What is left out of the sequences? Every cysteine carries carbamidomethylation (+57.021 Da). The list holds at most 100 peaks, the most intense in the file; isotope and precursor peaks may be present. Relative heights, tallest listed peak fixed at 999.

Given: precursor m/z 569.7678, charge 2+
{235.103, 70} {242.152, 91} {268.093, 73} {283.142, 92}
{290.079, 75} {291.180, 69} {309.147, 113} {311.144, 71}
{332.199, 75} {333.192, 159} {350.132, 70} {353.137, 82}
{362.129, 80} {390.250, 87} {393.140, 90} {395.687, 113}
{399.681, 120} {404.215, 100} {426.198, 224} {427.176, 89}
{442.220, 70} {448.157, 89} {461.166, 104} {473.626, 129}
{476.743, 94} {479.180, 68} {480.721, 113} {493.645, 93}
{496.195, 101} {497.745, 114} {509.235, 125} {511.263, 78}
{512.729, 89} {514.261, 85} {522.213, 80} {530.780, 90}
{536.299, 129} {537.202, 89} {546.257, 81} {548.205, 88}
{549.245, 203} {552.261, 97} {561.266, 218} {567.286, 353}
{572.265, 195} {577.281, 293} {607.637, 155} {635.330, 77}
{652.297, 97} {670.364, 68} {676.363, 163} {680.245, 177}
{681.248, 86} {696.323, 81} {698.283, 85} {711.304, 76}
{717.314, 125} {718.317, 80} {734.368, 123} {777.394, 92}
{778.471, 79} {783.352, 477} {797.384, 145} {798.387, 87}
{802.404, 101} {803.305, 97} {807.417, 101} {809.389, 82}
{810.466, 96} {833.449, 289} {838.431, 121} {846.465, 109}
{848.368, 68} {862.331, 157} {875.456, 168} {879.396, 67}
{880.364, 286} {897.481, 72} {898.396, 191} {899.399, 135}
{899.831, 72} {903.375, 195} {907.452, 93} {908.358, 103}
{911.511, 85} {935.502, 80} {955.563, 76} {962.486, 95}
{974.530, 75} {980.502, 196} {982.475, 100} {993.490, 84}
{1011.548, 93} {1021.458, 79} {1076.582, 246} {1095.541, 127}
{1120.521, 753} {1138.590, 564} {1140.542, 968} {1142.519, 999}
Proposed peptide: QINSEYADAK
Chance of being right: 90%
Could also be: -
Theoretical neutral mass: 1137.5302 Da
Precursor mass error: -8.0 ppm
Intensity explained: 17%
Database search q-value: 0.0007
Observed mass: 1137.521 Da
Residues whose order the peaks leave open: Q1-I2, A7-K10
Peak labels:
783.352 y7
567.286 y5
880.364 y8-NH3
426.198 b4-NH3
561.266 precursor-NH3 2+
572.265 b5
903.375 b8-H2O
717.314 b6-H2O
404.215 y4
242.152 b2
696.323 y6
718.317 b6-H2O 13C
879.396 y8-H2O

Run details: The material is from Flavobacterium johnsoniae. Cleaved with trypsin. MS instrument: timsTOF Pro.